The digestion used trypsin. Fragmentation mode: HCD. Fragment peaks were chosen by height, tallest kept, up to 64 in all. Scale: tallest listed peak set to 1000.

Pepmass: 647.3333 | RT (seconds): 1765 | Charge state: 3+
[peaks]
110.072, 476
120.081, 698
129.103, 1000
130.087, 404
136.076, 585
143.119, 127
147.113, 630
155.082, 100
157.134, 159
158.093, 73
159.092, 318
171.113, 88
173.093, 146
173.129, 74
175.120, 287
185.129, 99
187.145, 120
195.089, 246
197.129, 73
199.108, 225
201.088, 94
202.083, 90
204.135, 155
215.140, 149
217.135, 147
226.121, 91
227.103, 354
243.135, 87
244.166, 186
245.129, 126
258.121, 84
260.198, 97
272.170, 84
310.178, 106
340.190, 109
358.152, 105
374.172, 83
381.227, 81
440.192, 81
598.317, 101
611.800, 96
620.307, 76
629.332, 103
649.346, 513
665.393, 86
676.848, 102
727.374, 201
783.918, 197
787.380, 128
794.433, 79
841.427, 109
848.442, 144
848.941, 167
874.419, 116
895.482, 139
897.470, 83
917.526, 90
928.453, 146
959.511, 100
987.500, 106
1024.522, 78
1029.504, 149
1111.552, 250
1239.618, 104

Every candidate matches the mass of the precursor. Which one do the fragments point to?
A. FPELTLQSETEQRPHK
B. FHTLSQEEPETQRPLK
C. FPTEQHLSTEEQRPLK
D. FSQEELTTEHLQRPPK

Result: A, FPELTLQSETEQRPHK. Matched b and y ions per candidate: 15 for A, 2 for B, 4 for C and 3 for D.

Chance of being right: 99%
Identified fragments: imm(H) = 110.07 | imm(F) = 120.08 | y1-H2O = 129.10 | y1-NH3 = 130.09 | y1 = 147.11 | a2 = 217.14 | b2 = 245.13 | int. PEL = 340.19 | b3 = 374.17 | y3 = 381.23 | y15+++ = 598.32 | y10-NH3++ = 611.80 | y10++ = 620.31 | y5 = 665.39 | y11++ = 676.85 | y12++ = 727.37 | y13++ = 783.92 | y6 = 794.43 | y14++ = 848.44 | y14++ isotope = 848.94 | y7 = 895.48 | y8 = 1024.52 | y9 = 1111.55 | y10 = 1239.62